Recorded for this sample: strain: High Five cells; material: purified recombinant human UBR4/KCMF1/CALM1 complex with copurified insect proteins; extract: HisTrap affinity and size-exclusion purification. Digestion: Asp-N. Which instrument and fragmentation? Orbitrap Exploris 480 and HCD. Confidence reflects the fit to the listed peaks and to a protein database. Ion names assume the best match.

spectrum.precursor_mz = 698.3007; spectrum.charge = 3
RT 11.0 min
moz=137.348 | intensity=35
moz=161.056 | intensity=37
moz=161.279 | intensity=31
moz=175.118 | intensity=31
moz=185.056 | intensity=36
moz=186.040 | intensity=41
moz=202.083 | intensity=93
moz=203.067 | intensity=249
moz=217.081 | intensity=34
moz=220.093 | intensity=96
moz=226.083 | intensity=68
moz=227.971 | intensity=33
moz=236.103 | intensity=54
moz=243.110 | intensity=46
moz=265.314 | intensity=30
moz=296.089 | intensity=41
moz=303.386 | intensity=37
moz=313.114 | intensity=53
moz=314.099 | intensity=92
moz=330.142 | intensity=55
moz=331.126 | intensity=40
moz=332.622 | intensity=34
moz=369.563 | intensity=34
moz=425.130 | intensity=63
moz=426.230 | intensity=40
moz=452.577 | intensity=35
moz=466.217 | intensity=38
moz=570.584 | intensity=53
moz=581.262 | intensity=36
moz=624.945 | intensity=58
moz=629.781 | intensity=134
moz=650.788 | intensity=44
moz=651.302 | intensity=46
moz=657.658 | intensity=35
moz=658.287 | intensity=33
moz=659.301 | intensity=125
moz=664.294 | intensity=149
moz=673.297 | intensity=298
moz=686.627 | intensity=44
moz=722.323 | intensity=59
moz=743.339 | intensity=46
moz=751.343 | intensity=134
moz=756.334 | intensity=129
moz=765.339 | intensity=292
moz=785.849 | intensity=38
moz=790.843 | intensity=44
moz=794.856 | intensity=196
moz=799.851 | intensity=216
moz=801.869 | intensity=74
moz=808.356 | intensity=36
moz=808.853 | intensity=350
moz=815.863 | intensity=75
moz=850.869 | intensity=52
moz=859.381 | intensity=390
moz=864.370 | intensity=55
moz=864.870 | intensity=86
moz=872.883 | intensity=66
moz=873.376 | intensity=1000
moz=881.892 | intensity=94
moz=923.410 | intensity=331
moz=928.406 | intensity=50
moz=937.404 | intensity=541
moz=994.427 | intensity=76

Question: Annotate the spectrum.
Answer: 220.09 y2 +NS, 881.89 y16++, 203.07 b2 +DS, 331.13 b3 +Q, 629.78 b11++, 673.30 b12++ +S, 765.34 b14++ +PS, 808.85 b15++ +S, 873.38 b16++ +E, 937.40 b17++ +Q, 994.43 b18++ +N, 202.08 y2-H2O, 330.14 y3-H2O, 751.34 y14-H2O++, 815.86 y15-H2O++, 872.88 y16-H2O++, 185.06 b2-H2O, 313.11 b3-H2O, 314.10 b3-NH3, 664.29 b12-H2O++, 756.33 b14-H2O++, 799.85 b15-H2O++, 864.37 b16-H2O++, 864.87 b16-NH3++, 928.41 b17-H2O++, 217.08 internal SE, 243.11 internal QN

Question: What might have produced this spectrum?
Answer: DSQNERRSGNNSPSSEQNS
Match confidence: secure
Lower-ranked matches: nothing close

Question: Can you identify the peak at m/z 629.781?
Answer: m/z 629.781 is labelled b11++, which refers to the first 11 residues (DSQNERRSGNN), charge 2+.

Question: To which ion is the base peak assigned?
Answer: m/z 873.376, ion b16++, the first 16 residues (DSQNERRSGNNSPSSE), charge 2+.